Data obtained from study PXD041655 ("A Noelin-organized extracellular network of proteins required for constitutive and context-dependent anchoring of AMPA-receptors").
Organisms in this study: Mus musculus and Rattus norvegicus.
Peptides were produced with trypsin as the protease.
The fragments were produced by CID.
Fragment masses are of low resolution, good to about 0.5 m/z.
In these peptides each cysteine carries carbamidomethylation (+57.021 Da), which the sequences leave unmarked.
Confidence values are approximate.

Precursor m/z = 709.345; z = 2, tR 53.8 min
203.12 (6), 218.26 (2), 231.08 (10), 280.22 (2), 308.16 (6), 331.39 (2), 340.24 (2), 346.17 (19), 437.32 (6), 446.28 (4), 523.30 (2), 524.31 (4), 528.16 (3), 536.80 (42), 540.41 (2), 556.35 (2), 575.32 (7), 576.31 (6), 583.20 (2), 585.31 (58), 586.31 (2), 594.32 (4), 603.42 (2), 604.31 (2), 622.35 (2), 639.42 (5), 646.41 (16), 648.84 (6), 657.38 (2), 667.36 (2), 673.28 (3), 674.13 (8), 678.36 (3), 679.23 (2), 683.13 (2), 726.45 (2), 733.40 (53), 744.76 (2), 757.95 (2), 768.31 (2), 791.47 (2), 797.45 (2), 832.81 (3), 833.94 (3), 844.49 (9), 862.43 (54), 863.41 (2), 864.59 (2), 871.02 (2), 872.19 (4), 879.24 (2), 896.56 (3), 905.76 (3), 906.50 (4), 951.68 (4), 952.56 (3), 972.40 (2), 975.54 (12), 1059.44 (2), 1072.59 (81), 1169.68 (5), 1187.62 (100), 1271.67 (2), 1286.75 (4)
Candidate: MVS[Formyl]PIESAEDLAK (strong, 90%)
Modifications: formylation on S3 | Theoretical neutral mass: 1416.6806 Da | Bond coverage: 9 of 12 | Precursor neutral mass: 1416.675 Da | Order taken from the database: D10-K13
Annotation:
203.12 6 a(2)
218.26 2 n/a
231.08 10 b(2)
280.22 2 n/a
308.16 6 n/a
331.39 2 n/a
340.24 2 n/a
346.17 19 b(3)
437.32 6 n/a
446.28 4 y(4)
523.30 2 n/a
524.31 4 n/a
528.16 3 n/a
536.80 42 y(10)^2
540.41 2 n/a
556.35 2 b(5)
575.32 7 y(5)
576.31 6 n/a
583.20 2 n/a
585.31 58 y(11)-H2O^2
586.31 2 n/a
594.32 4 y(11)^2
603.42 2 n/a
604.31 2 n/a
622.35 2 n/a
639.42 5 n/a
646.41 16 y(6)
648.84 6 n/a
657.38 2 n/a
667.36 2 b(6)-H2O
673.28 3 n/a
674.13 8 n/a
678.36 3 n/a
679.23 2 n/a
683.13 2 n/a
726.45 2 n/a
733.40 53 y(7)
744.76 2 n/a
757.95 2 n/a
768.31 2 n/a
791.47 2 n/a
797.45 2 n/a
832.81 3 n/a
833.94 3 n/a
844.49 9 y(8)-H2O
862.43 54 y(8)
863.41 2 y(8) iso1
864.59 2 n/a
871.02 2 n/a
872.19 4 n/a
879.24 2 n/a
896.56 3 n/a
905.76 3 n/a
906.50 4 n/a
951.68 4 n/a
952.56 3 n/a
972.40 2 b(9)
975.54 12 y(9)
1059.44 2 n/a
1072.59 81 y(10)
1169.68 5 y(11)-H2O
1187.62 100 y(11)
1271.67 2 n/a
1286.75 4 y(12)